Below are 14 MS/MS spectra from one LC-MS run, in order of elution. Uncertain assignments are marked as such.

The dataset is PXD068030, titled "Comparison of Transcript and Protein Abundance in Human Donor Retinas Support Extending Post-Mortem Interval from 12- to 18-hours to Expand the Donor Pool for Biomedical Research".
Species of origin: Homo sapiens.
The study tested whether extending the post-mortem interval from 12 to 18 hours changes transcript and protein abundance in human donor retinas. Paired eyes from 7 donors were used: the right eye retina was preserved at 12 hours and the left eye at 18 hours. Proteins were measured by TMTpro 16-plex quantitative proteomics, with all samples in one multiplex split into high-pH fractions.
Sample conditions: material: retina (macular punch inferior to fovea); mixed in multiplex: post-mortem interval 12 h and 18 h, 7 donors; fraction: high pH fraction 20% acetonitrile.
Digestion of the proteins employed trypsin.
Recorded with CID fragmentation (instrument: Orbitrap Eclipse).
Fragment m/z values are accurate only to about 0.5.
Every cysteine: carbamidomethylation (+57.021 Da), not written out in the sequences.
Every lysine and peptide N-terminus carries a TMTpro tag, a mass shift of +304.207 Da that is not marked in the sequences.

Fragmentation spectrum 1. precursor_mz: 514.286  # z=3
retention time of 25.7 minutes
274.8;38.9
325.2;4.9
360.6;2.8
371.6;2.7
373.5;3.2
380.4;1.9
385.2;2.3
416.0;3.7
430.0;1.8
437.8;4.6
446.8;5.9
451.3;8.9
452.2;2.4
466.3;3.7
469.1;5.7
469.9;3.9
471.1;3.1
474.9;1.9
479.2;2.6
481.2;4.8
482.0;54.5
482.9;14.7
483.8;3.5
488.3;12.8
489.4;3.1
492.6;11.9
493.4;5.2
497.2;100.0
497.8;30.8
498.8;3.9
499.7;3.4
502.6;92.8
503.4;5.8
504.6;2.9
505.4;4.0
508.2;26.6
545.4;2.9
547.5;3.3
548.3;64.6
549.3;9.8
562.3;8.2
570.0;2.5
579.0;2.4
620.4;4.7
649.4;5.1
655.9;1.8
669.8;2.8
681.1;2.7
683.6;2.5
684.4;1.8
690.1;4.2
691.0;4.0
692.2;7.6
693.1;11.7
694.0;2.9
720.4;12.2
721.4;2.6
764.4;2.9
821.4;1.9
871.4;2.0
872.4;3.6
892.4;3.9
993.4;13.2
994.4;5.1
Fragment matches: 451.3 = y1 | 548.3 = y2 | 274.8 = y2 2+ | 764.4 = b5 | 993.4 = b7 | 497.2 = b7 2+ | 488.3 = b7-H2O 2+ | 508.2 = p-H2O 3+ | 452.2 = y1 13C | 549.3 = y2 13C | 994.4 = b7 13C
Leading candidate: SGAEDQTPK - 0.90
Intensity explained: 42%; Bonds covered: 3 of 8

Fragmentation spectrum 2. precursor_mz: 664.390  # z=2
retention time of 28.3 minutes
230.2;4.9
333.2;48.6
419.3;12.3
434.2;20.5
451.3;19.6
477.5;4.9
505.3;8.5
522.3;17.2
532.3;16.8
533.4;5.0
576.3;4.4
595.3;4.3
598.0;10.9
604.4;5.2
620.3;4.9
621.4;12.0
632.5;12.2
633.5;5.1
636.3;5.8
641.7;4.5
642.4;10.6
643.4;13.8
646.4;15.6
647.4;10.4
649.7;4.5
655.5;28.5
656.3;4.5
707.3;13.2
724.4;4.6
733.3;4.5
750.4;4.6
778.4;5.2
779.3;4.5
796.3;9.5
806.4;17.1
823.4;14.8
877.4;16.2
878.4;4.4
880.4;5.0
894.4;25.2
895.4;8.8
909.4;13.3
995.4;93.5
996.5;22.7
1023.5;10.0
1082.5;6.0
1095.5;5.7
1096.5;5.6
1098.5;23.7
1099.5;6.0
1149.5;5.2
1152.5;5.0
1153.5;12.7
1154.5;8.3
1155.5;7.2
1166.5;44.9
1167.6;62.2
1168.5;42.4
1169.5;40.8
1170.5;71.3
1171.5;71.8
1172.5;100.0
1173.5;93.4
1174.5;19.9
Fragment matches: 451.3 = y1 | 522.3 = y2 | 621.4 = y3 | 750.4 = y4 | 419.3 = y5 2+ | 894.4 = y6 | 434.2 = b1 | 707.3 = b4 | 806.4 = b5 | 877.4 = b6 | 505.3 = y2-NH3 | 604.4 = y3-NH3 | 733.3 = y4-NH3 | 778.4 = a5 | 655.5 = p-H2O 2+ | 878.4 = b6 13C | 895.4 = y6 13C
Leading candidate: EGSEVAK - 0.85
Intensity explained: 18%; Bonds covered: 6 of 6

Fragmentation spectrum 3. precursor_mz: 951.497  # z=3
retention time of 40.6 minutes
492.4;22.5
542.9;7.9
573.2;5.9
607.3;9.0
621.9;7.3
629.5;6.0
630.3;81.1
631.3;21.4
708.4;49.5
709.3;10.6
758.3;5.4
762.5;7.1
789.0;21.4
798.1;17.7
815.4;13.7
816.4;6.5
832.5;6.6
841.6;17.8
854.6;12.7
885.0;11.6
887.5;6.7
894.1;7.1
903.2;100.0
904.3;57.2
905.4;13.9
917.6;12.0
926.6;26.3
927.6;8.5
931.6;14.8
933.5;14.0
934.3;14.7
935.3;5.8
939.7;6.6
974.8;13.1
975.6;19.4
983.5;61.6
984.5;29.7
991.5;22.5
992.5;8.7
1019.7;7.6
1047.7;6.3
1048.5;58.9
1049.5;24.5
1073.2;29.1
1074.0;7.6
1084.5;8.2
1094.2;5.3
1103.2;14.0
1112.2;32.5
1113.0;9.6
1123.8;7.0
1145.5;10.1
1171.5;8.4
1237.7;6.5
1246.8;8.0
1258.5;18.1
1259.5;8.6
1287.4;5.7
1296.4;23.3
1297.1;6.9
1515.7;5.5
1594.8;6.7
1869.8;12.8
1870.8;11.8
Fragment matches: 630.3 = y6 | 758.3 = y7 | 815.4 = y8 | 983.5 = y10 | 492.4 = y10 2+ | 1084.5 = y11 | 542.9 = y11 2+ | 1171.5 = y12 | 1258.5 = y13 | 854.6 = y18 2+ | 903.2 = y19 2+ | 931.6 = y20 2+ | 1073.2 = y23 2+ | 1123.8 = y24 2+ | 607.3 = b4 | 708.4 = b5 | 991.5 = b8 | 1048.5 = b9 | 1145.5 = b10 | 621.9 = b11 2+ | 762.5 = b14 2+ | 1594.8 = b15 | 798.1 = b15 2+ | 841.6 = b16 2+ | 885.0 = b17 2+ | 1869.8 = b18 | 1019.7 = b20 2+ | 1112.2 = b22 2+ | 1246.8 = b25 2+ | 1296.4 = b26 2+ | 894.1 = y19-H2O 2+ | 789.0 = b15-H2O 2+ | 832.5 = b16-H2O 2+ | 926.6 = b18-H2O 2+ | 1103.2 = b22-H2O 2+ | 1237.7 = b25-H2O 2+ | 1287.4 = b26-H2O 2+ | 974.8 = y21 2+ or b19-H2O 2+ | 631.3 = y6 13C | 709.3 = b5 13C | 816.4 = y8 13C | 984.5 = y10 13C | 992.5 = b8 13C | 1049.5 = b9 13C | 1259.5 = y13 13C | 1870.8 = b18 13C
Leading candidate: SSGATPVSGPPPPSASSTPAGQPTAVSR - 0.90
Intensity explained: 81%; Bonds covered: 16 of 27

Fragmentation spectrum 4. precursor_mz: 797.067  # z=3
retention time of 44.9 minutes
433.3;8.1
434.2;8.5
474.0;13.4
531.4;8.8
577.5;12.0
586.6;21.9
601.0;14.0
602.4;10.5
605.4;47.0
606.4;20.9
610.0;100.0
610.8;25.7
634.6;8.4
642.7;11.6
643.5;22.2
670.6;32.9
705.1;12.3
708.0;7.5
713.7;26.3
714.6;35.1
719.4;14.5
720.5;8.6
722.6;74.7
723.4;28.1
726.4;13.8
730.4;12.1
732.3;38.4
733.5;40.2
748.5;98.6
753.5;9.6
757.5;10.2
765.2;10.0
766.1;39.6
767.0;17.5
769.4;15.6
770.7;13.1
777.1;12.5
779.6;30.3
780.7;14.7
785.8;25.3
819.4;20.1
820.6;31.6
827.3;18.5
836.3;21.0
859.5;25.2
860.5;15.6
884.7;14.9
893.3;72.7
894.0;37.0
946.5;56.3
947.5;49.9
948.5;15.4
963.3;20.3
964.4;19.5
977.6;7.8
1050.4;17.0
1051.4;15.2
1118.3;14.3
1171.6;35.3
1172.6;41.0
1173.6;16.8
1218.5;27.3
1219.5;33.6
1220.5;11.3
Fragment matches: 732.3 = y6 | 819.4 = y7 | 963.3 = y9 | 1050.4 = y10 | 1218.5 = y12 | 610.0 = y12 2+ | 722.6 = y14 2+ | 766.1 = y15 2+ | 531.4 = b2 | 602.4 = b3 | 730.4 = b5 | 859.5 = b6 | 946.5 = b7 | 1171.6 = b9 | 670.6 = b11 2+ | 705.1 = b12-H2O 2+ | 733.5 = b13-H2O 2+ | 777.1 = b14-H2O 2+ | 820.6 = b15-H2O 2+ | 860.5 = b6 13C
Leading candidate: LIAGAESPQPASGSSPSEEDR - 0.99
Intensity explained: 39%; Bonds covered: 10 of 20

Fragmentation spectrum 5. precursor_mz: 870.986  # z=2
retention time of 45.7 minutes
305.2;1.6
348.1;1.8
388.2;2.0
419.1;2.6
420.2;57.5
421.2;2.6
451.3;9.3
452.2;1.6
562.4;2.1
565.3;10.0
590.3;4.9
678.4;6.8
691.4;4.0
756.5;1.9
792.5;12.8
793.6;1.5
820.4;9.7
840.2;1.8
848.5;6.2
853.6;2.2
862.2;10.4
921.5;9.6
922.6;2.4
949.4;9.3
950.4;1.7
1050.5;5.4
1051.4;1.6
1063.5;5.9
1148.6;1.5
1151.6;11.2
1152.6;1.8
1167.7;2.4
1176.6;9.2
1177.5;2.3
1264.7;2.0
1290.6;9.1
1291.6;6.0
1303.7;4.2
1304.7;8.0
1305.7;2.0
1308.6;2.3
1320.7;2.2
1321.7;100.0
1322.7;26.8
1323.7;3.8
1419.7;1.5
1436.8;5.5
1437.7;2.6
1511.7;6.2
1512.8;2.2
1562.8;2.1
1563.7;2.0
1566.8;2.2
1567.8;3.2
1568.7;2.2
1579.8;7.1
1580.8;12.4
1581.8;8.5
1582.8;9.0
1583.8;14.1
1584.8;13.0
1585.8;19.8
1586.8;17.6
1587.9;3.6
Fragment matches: 451.3 = y1 | 792.5 = y4 | 1308.6 = y9 | 949.4 = b6 | 1290.6 = b9 | 1176.6 = y8-NH3 | 921.5 = a6 | 862.2 = p-H2O 2+ | 452.2 = y1 13C | 793.6 = y4 13C | 950.4 = b6 13C
Leading candidate: QDDQTGDLIK - 0.70

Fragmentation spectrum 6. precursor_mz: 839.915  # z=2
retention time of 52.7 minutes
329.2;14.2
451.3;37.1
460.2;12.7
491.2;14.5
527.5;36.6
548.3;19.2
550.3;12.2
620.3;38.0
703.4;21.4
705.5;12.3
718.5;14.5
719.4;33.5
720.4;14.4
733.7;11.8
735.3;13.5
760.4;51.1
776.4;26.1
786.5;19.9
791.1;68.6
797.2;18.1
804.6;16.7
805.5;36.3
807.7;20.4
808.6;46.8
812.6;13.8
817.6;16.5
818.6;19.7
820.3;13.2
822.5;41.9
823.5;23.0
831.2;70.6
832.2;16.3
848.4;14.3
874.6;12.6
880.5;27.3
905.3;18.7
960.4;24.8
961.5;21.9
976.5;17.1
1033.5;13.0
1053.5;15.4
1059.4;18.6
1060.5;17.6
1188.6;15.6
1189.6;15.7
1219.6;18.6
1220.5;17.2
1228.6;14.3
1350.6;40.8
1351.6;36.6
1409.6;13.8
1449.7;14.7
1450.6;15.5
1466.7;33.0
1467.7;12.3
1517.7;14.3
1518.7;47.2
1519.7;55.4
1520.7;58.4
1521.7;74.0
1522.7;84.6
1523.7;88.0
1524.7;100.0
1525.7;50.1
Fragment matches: 329.2 = y3 | 460.2 = y4 | 703.4 = y6 | 960.4 = y9 | 1059.4 = y10 | 1188.6 = y11 | 491.2 = b2 | 620.3 = b3 | 719.4 = b4 | 848.4 = b5 | 905.3 = b6 | 976.5 = b7 | 1033.5 = b8 | 1219.6 = b9 | 1350.6 = b10 | 820.3 = a5 | 831.2 = p-H2O 2+ | 720.4 = b4 13C | 1220.5 = b9 13C | 1351.6 = b10 13C
Leading candidate: GEEVEGAGWMPGR - 0.99
Intensity explained: 25%; Bonds covered: 9 of 12

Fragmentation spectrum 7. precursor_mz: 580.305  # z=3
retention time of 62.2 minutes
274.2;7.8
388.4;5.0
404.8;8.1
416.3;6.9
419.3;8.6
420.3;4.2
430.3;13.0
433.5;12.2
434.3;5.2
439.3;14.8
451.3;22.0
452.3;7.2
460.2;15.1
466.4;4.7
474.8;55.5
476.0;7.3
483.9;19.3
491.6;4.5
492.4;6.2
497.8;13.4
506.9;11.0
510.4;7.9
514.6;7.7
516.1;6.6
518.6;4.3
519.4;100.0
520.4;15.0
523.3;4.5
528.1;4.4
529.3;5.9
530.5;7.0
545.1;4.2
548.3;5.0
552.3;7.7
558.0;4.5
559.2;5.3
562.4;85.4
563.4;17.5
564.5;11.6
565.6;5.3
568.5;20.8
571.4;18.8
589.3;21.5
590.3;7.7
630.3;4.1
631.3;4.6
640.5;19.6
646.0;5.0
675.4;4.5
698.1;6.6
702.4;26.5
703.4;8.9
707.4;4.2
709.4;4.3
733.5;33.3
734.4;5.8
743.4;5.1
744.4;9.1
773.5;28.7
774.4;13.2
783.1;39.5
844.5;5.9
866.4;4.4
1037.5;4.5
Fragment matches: 274.2 = y2 | 460.2 = y4 | 589.3 = y5 | 702.4 = y6 | 773.5 = y7 | 844.5 = y8 | 466.4 = y9 2+ | 552.3 = y11 2+ | 707.4 = b4 | 404.8 = b5 2+ | 483.9 = b7 2+ | 1037.5 = b8 | 519.4 = b8 2+ | 640.5 = b10 2+ | 733.5 = b12 2+ | 783.1 = b13 2+ | 571.4 = y5-H2O | 474.8 = b7-H2O 2+ | 590.3 = y5 13C | 703.4 = y6 13C | 774.4 = y7 13C
Leading candidate: EMAATSAAIEDAVR - 0.90
Intensity explained: 52%; Bonds covered: 10 of 13

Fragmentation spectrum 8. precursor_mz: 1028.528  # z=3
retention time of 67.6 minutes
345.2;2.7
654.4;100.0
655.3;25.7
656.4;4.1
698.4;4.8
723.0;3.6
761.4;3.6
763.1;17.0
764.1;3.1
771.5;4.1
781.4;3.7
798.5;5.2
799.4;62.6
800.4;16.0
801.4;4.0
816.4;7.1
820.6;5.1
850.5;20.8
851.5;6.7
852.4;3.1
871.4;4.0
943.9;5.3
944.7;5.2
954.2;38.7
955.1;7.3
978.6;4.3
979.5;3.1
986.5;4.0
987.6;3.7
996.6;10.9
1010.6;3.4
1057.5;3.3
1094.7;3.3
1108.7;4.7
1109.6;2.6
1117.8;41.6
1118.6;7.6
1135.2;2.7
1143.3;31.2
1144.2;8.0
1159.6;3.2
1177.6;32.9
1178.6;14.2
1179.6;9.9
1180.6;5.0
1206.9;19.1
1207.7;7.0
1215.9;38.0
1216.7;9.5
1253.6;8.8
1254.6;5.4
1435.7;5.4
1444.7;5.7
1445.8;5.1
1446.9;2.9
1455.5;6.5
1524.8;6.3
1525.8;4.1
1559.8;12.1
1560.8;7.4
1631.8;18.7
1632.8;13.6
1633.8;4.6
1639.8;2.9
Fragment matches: 345.2 = y3 | 654.4 = y6 | 850.5 = y8 | 978.6 = y9 | 1179.6 = y11 | 1524.8 = y14 | 763.1 = y14 2+ | 1639.8 = y15 | 954.2 = y18 2+ | 1094.7 = y21 2+ | 1143.3 = y22 2+ | 698.4 = b3 | 799.4 = b4 | 1177.6 = b8 | 1444.7 = b11 | 1559.8 = b12 | 996.6 = b16 2+ | 1117.8 = b18 2+ | 1215.9 = b20 2+ | 1455.5 = b25 2+ | 781.4 = b4-H2O | 1159.6 = b8-H2O | 1108.7 = b18-H2O 2+ | 1206.9 = b20-H2O 2+ | 655.3 = y6 13C | 800.4 = b4 13C | 851.5 = y8 13C | 979.5 = y9 13C | 1178.6 = b8 13C | 1180.6 = y11 13C | 1445.8 = b11 13C | 1525.8 = y14 13C | 1560.8 = b12 13C
Leading candidate: TYETPPPSPGLDPTFSNQPVPPDAVR - 0.90
Intensity explained: 76%; Bonds covered: 13 of 25

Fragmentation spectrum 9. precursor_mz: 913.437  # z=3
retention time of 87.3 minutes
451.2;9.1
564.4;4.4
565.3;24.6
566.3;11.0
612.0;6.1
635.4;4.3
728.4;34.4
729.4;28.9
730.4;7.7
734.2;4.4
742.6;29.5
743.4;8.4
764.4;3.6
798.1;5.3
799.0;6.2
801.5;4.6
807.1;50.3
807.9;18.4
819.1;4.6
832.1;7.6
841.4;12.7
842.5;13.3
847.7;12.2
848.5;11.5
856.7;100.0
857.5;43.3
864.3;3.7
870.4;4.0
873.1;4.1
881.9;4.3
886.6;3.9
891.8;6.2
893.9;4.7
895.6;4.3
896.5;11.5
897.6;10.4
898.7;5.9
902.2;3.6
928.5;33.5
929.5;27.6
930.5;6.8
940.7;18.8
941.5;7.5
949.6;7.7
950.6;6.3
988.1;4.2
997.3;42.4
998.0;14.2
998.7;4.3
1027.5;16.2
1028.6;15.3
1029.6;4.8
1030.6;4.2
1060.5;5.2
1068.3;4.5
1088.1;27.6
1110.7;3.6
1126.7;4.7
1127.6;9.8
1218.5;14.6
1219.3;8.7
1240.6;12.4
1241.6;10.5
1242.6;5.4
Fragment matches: 451.2 = y3 | 565.3 = y4 | 728.4 = y5 | 841.4 = y6 | 928.5 = y7 | 1027.5 = y8 | 1126.7 = y9 | 988.1 = y16 2+ | 635.4 = b3 | 764.4 = b4 | 1127.6 = b7 | 1240.6 = b8 | 742.6 = b10 2+ | 807.1 = b11 2+ | 856.7 = b12 2+ | 949.6 = b14 2+ | 1218.5 = b18 2+ | 940.7 = b14-H2O 2+ | 997.3 = b15-H2O 2+ | 566.3 = y4 13C | 1241.6 = b8 13C
Leading candidate: GCIEM(ox)DTLNEEVVSLYNFER - 0.99
Intensity explained: 53%; Bonds covered: 13 of 19

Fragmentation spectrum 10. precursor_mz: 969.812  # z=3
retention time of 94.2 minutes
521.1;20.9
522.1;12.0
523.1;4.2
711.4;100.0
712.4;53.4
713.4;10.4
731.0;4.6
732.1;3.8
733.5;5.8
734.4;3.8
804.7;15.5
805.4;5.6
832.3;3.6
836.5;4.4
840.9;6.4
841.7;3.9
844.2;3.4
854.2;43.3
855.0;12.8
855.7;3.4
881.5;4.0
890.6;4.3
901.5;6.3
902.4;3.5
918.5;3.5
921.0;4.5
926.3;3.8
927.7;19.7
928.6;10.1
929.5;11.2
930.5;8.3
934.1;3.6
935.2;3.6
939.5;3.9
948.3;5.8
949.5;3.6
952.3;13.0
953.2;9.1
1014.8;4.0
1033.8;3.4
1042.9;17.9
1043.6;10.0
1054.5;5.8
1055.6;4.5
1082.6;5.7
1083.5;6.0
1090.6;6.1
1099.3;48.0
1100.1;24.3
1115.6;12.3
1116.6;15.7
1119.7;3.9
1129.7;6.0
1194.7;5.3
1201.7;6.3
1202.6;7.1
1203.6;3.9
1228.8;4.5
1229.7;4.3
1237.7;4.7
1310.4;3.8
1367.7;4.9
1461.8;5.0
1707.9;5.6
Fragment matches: 711.4 = y6 | 939.5 = y8 | 1054.5 = y9 | 1201.7 = y10 | 1237.7 = y21 2+ | 733.5 = b4 | 929.5 = b6 | 1115.6 = b7 | 1202.6 = b8 | 804.7 = b11 2+ | 854.2 = b12 2+ | 927.7 = b13 2+ | 1042.9 = b15 2+ | 1099.3 = b16 2+ | 918.5 = b13-H2O 2+ | 901.5 = a6 | 712.4 = y6 13C | 930.5 = b6 13C | 1055.6 = y9 13C | 1203.6 = b8 13C
Leading candidate: EGQNPVWSEEFVFDDLPPDINR - 0.90
Intensity explained: 57%; Bonds covered: 11 of 21

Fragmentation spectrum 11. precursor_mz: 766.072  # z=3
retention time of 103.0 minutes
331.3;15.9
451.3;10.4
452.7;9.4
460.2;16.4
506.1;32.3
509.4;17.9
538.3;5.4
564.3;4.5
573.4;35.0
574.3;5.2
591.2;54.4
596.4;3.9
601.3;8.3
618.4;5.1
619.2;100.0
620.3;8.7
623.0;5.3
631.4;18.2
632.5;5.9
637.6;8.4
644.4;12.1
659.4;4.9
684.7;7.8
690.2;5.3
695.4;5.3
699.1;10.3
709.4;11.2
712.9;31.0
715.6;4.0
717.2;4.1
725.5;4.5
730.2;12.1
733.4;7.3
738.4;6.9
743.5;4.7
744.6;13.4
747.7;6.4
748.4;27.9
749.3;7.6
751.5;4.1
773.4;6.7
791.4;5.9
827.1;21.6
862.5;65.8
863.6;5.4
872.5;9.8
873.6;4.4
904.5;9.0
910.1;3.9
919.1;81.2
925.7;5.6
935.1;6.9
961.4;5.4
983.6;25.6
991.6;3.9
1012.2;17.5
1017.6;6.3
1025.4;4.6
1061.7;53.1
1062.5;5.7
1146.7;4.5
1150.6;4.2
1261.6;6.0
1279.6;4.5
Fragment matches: 331.3 = y3 | 460.2 = y4 | 573.4 = y5 | 644.4 = y6 | 872.5 = y8 | 1150.6 = y10 | 1279.6 = y11 | 791.4 = b4 | 904.5 = b5 | 1017.6 = b6 | 1146.7 = b7 | 1261.6 = b8 | 712.9 = b9 2+ | 827.1 = b11 2+ | 862.5 = b12 2+ | 919.1 = b13 2+ | 983.6 = b14 2+ | 1012.2 = b15 2+ | 1061.7 = b16 2+ | 744.6 = y13-H2O 2+ | 910.1 = b13-H2O 2+ | 509.4 = y9-H2O 2+ or b6 2+ | 631.4 = b8 2+ or y11-H2O 2+ | 574.3 = y5 13C | 873.6 = y8 13C
Leading candidate: QETQLLEDYVEAIEGVR - 0.90
Intensity explained: 53%; Bonds covered: 12 of 16

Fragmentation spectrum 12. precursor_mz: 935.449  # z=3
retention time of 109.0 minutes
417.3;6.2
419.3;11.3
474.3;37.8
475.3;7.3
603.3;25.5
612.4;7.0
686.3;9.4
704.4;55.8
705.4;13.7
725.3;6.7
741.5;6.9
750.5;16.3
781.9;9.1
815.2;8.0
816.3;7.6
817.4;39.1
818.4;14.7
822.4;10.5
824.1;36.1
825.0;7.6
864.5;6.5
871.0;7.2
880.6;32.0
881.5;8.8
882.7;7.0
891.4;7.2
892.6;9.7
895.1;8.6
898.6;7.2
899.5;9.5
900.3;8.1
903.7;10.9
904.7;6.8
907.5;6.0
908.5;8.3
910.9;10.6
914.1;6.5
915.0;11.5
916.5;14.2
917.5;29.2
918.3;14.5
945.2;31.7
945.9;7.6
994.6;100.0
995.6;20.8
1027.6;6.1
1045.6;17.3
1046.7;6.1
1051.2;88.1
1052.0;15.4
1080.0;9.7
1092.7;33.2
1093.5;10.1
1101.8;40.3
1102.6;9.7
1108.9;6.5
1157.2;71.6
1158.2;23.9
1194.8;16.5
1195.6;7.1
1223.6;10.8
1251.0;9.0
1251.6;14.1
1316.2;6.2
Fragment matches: 417.3 = y3 | 474.3 = y4 | 603.3 = y5 | 704.4 = y6 | 916.5 = y8 | 1045.6 = y9 | 419.3 = b1 | 1223.6 = b8 | 750.5 = b10 2+ | 824.1 = b11 2+ | 880.6 = b12 2+ | 945.2 = b13 2+ | 1051.2 = b15 2+ | 1101.8 = b16 2+ | 1194.8 = b18 2+ | 1251.0 = b19 2+ | 686.3 = y6-H2O | 898.6 = y8-H2O | 899.5 = y8-NH3 | 1027.6 = y9-H2O | 741.5 = b10-H2O 2+ | 1092.7 = b16-H2O 2+ | 1157.2 = b17-H2O 2+ | 817.4 = y7 or b5 | 994.6 = y16 2+ or b14 2+ | 475.3 = y4 13C | 705.4 = y6 13C | 1046.7 = y9 13C
Leading candidate: NPEGDENYM(ox)EFLEVLTEGLER - 0.99
Intensity explained: 67%; Bonds covered: 11 of 20

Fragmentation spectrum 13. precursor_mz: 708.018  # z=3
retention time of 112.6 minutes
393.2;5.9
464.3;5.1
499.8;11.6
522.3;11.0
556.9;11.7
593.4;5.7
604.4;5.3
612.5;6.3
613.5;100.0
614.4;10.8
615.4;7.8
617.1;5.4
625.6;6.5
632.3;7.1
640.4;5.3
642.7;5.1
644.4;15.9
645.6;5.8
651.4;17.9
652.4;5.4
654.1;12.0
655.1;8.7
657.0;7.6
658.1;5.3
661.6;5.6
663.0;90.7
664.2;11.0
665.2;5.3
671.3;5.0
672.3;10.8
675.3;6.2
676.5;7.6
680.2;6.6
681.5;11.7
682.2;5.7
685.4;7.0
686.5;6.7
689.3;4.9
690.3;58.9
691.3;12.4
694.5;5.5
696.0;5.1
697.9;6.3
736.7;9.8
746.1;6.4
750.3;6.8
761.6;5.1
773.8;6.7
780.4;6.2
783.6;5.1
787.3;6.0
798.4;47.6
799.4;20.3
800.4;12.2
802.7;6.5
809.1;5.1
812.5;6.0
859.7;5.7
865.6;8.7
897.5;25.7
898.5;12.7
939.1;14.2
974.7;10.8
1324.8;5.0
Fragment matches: 393.2 = y3 | 522.3 = y4 | 651.4 = y5 | 798.4 = y6 | 897.5 = y7 | 812.5 = b4 | 499.8 = b6 2+ | 556.9 = b7 2+ | 613.5 = b8 2+ | 1324.8 = b9 | 663.0 = b9 2+ | 736.7 = b10 2+ | 865.6 = b12 2+ | 939.1 = b13 2+ | 974.7 = b14 2+ | 780.4 = y6-H2O | 654.1 = b9-H2O 2+ | 652.4 = y5 13C | 799.4 = y6 13C | 898.5 = y7 13C
Leading candidate: ESYQDANLVFEEFAR - 0.90
Intensity explained: 55%; Bonds covered: 10 of 14

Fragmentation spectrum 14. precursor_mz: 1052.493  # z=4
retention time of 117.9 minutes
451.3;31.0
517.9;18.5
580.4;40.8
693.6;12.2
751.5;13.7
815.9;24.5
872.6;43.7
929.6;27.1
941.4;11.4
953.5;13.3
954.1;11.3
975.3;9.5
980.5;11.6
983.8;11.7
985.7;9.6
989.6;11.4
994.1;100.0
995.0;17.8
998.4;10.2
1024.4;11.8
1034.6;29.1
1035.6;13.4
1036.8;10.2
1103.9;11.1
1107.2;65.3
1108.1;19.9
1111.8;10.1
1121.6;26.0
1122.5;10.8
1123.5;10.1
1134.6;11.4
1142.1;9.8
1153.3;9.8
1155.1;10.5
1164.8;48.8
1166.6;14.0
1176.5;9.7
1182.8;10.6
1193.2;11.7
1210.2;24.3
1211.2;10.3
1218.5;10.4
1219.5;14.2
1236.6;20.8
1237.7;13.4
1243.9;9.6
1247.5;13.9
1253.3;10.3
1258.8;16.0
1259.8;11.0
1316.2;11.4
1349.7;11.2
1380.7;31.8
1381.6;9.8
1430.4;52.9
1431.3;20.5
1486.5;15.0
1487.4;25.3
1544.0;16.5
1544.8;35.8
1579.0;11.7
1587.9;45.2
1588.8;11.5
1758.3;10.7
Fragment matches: 451.3 = y1 | 580.4 = y2 | 693.6 = y3 | 1034.6 = y6 | 517.9 = y6 2+ | 1121.6 = y7 | 1236.6 = y8 | 1349.7 = y9 | 998.4 = y15 2+ | 751.5 = b9 2+ | 815.9 = b10 2+ | 872.6 = b11 2+ | 929.6 = b12 2+ | 994.1 = b13 2+ | 1107.2 = b15 2+ | 1486.5 = b22 2+ | 1544.0 = b23 2+ | 1166.6 = y18-H2O 2+ | 1155.1 = b16-H2O 2+ | 1035.6 = y6 13C | 1122.5 = y7 13C | 1237.7 = y8 13C
Leading candidate: EHFCDYTEDELNEILNGMDEVLDSPEDLEK - 0.99
Intensity explained: 46%; Bonds covered: 13 of 29